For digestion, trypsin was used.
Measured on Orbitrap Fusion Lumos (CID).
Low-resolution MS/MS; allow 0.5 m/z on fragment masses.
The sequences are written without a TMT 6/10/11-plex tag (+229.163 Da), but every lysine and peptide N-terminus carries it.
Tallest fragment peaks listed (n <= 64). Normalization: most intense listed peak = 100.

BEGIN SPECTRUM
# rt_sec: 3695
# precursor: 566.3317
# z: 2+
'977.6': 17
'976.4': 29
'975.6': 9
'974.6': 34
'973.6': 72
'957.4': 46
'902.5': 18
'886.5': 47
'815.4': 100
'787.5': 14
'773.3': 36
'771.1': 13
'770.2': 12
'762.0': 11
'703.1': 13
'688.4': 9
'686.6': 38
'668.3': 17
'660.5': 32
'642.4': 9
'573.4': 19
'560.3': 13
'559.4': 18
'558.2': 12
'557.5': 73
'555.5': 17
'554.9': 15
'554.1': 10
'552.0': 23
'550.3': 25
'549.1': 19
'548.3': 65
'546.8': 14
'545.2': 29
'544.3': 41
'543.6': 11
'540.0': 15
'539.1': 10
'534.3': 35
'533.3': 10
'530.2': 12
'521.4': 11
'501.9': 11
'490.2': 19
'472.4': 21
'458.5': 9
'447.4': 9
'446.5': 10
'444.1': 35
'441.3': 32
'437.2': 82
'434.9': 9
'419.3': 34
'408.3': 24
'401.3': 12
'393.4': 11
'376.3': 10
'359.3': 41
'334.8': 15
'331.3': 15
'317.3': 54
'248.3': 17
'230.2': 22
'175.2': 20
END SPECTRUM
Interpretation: EITLEAAR
Match probability: 0.99
Modifications: only the fixed ones
Calculated mass: 1130.6498 Da
Precursor error: -0.9 ppm
Bond coverage: 7 of 7
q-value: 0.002
Measured neutral mass: 1130.649 Da
Residues whose order the peaks leave open: none
Peak annotations:
ion	m/z
y1	175.2
y3	317.3
a1	331.3
b1	359.3
y4	446.5
b2	472.4
b3-H2O	555.5
precursor-H2O²⁺	557.5
y5	559.4
b3	573.4
y6-H2O	642.4
y6	660.5
b4	686.6
y7	773.3
b5	815.4
b6	886.5
b7	957.4